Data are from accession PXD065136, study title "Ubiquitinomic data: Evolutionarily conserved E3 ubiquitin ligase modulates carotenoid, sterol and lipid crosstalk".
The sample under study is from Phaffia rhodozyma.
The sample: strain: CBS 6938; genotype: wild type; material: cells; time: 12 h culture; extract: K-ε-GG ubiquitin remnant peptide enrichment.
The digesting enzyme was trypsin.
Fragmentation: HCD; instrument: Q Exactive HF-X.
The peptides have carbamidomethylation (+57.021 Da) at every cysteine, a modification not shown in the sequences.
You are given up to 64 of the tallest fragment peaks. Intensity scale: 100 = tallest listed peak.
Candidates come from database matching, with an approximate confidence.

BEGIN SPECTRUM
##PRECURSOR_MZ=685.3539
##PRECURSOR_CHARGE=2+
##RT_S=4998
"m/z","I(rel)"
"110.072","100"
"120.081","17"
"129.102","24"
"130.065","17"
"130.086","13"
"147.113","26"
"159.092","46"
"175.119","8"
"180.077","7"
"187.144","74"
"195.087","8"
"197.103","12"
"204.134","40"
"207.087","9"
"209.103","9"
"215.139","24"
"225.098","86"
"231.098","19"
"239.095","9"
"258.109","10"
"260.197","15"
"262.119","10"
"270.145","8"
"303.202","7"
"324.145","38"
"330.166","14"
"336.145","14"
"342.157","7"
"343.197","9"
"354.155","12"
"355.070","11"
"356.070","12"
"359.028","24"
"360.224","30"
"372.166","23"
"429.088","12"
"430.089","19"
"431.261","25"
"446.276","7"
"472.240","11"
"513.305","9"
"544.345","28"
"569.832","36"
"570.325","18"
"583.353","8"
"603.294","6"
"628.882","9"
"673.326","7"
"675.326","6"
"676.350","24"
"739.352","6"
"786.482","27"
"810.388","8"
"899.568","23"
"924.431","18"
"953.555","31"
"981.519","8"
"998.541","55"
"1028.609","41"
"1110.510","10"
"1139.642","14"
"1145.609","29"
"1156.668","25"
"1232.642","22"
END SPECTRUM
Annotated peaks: y1 +K (147.113) | y2 +L (260.197) | y3 +W (446.276) | y8 (998.541) | y9 +F (1145.609) | y10 +S (1232.642) | b2 +HS (225.098) | b3 +F (372.166) | b7 (810.388) | b8 +N (924.431) | b9 +W (1110.510) | y1-H2O (129.102) | y1-NH3 (130.086) | y8-NH3 (981.519) | b2-H2O (207.087) | b3-H2O (354.155) | b10-H2O²⁺ (603.294) | a2 (197.103) | p-H2O²⁺ (676.350) | internal-PNLNNW (739.352) | imm. H (110.072) | imm. F (120.081) | imm. W (159.092)
Interpretation: HSFPNLNNWLK, probability 0.99
Modified residues: none; Chemical formula: C64H92N18O16; Explained intensity: 43%; Bond coverage: 7 of 10; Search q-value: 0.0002; Source protein: Glutathione S-transferase omega-like 2 (A0A0F7SL59); Location: 262-272; Protein's organism: Phaffia rhodozyma; Precursor neutral mass: 1368.693 Da; Order taken from the database: P4-N7